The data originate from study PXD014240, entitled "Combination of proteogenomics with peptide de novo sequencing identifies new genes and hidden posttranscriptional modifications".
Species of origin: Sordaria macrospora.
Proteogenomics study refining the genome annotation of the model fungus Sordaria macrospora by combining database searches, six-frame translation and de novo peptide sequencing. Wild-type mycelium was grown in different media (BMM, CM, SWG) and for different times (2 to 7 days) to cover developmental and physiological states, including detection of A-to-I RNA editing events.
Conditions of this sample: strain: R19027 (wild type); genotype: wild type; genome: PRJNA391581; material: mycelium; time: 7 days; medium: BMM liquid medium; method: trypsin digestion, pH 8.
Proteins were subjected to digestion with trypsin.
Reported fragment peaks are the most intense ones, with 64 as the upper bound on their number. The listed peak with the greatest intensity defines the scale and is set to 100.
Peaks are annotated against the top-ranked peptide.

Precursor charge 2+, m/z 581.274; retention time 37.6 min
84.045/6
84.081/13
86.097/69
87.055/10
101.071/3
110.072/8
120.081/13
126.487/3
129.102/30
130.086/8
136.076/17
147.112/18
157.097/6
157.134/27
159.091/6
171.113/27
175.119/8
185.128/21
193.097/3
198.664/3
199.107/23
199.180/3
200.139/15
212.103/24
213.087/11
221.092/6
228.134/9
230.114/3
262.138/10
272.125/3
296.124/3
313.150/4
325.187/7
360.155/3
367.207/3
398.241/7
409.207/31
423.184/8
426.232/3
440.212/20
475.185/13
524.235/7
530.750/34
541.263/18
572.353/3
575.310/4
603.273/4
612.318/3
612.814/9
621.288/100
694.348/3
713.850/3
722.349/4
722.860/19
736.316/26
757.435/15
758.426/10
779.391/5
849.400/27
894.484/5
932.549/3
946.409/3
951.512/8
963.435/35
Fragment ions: imm(K-NH3) (84.081); imm(L/I) (86.097); imm(N) (87.055); imm(F) (120.081); y1-H2O (129.102); y1-NH3 (130.086); y1 (147.112); a2 (171.113); b2 (199.107); int. NL-CO (200.139); int. PN (212.103); int. DP (213.087); int. NL (228.134); y2 (262.138); b3-NH3 (296.124); b3 (313.150); int. PNL (325.187); int. PDF (360.155); a4 (398.241); y3 (409.207); b4 (426.232); int. PNLD (440.212); int. DPDF (475.185); y4 (524.235); y9++ (530.750); b5 (541.263); y5-H2O (603.273); y5 (621.288); y6 (736.316); y7 (849.400); y8-NH3 (946.409); y8 (963.435)
Best candidate: TPNLDPDFDK, very high
Mods: none
Theoretical neutral mass: 1160.5350 Da
Explained intensity: 73%
Cleavages seen: 9 of 9
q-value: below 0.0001
Protein match: Protein-serine/threonine kinase (SMACR_06751, A0A8S8ZSG7)
Organism: Sordaria macrospora
Precursor neutral mass: 1160.533 Da
Order taken from the database: none